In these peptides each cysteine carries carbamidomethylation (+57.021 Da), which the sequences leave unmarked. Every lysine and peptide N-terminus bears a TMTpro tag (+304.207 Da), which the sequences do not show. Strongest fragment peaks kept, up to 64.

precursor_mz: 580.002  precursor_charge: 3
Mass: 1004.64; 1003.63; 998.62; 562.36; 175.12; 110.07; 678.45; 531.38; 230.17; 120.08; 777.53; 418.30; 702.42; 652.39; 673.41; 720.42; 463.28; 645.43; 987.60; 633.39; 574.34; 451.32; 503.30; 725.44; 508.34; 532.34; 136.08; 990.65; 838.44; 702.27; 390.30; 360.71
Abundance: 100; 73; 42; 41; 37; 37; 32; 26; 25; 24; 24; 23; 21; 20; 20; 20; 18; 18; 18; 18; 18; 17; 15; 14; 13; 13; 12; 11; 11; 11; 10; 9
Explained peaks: 175.12 (y1); 503.30 (y4); 574.34 (y5); 673.41 (y6); 463.28 (b2); 562.36 (b3); 633.39 (b4); 720.42 (b5); 702.42 (b5-H2O)
Candidate peptides: {"GTVASLTMVALQSR": "high, 99%"}
Modifications: only the fixed ones
Monoisotopic mass: 1736.9779 Da
Cleavages seen: 8 of 13

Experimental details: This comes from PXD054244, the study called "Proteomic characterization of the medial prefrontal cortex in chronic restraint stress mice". This sample is of Mus musculus origin. Conditions of this sample: material: medial prefrontal cortex. The peptides result from digestion with trypsin. Data were collected on Orbitrap Fusion Lumos.